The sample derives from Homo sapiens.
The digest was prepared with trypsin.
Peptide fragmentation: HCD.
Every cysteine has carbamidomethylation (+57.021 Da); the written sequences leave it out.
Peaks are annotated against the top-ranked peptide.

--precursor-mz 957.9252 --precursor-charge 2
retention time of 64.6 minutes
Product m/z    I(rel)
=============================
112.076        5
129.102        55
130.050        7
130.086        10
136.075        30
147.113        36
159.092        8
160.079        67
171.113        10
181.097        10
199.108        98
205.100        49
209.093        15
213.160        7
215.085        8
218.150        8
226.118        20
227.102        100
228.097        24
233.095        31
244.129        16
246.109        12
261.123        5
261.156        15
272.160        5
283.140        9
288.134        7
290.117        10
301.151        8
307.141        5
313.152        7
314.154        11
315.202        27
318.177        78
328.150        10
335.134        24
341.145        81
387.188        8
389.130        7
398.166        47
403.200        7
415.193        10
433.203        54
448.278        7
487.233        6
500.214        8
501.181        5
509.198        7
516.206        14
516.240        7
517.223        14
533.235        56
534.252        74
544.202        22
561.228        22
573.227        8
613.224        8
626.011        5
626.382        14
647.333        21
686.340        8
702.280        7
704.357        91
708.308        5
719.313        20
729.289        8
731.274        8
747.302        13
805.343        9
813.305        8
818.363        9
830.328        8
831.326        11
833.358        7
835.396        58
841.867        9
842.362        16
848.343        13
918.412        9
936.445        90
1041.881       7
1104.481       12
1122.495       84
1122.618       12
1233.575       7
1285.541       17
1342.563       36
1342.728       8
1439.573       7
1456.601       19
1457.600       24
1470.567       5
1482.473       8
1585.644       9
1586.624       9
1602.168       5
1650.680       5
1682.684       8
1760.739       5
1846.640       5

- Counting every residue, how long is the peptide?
  17 amino acid residues.

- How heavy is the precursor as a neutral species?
  In daltons, 1913.836, from (m/z − 1.00728) × 2.

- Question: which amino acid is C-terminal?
  Residue: lysine (K).

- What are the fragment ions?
  147.113,y1 +K
261.156,y2 +N
318.177,y3 +G
433.203,y4 +D
534.252,y5 +T
647.333,y6 +L
704.357,y7 +G
835.396,y8 +M
936.445,y9 +T
233.095,b2 +MT
573.227,b5 +PEN
129.102,y1-H2O
130.086,y1-NH3
244.129,y2-NH3
301.151,y3-NH3
415.193,y4-H2O
516.240,y5-H2O
517.223,y5-NH3
686.340,y7-H2O
818.363,y8-NH3
833.358,y15-NH3++
215.085,b2-H2O
613.224,b6-NH3
205.100,a2
272.160,int(GLT)
290.117,int(TMG)
328.150,int(TPE)
335.134,int(NGY)
341.145,int(PEN)
387.188,int(GLTD)
398.166,int(PENG)
403.200,int(TMGL)
561.228,int(PENGY)
136.075,immonium Y
159.092,immonium W

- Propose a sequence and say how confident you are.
  MTPENGYWTMGLTDGNK (0.99)

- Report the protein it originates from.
  Butyrophilin subfamily 3 member A3 (BTN3A3, O00478), residues 425 to 441.

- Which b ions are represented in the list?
  b2 and b5.

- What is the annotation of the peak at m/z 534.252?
  m/z 534.252, ion y5, the last 5 residues (TDGNK), charge 1+.